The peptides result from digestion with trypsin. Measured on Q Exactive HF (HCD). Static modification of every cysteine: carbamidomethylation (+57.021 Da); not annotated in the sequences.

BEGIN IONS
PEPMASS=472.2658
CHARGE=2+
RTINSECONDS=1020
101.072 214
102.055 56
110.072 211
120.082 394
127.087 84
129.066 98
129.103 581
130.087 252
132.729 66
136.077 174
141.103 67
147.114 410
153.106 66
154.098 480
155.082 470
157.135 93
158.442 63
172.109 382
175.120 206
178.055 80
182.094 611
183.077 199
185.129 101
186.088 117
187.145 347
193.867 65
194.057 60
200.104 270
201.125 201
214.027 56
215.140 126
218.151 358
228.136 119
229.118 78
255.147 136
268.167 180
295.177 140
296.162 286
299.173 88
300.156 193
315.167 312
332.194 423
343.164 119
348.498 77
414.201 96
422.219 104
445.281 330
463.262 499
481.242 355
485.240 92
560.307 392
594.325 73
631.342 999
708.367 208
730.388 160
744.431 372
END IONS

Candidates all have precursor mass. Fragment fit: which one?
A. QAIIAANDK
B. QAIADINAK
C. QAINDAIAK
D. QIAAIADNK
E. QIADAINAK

The peptide is QAIADINAK (B). Series b and y, matched ions: 4 for A, 8 for B, 5 for C, 3 for D and 5 for E.

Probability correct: 99%
Peak identities:
y6 631.342
b2-H2O 182.094
y1-H2O 129.103
precursor-H2O++ 463.262
y3 332.194
y1 147.114
y5 560.307
a2 172.109
y7 744.431
y2 218.151
b5-H2O 481.242
y4 445.281
y3-NH3 315.167
b3-NH3 296.162
b2 200.104
y1-NH3 130.087
a1 101.072
b7-H2O 708.367
y2-NH3 201.125
b2-NH3 183.077
int(IAD) 300.156
b3-H2O 295.177
int(IN) 228.136
int(DIN) 343.164
int(NA) 186.088
int(AI) 185.129
int(ADIN) 414.201
int(AI-CO) 157.135
int(INA) 299.173
int(DI) 229.118
b6-H2O 594.325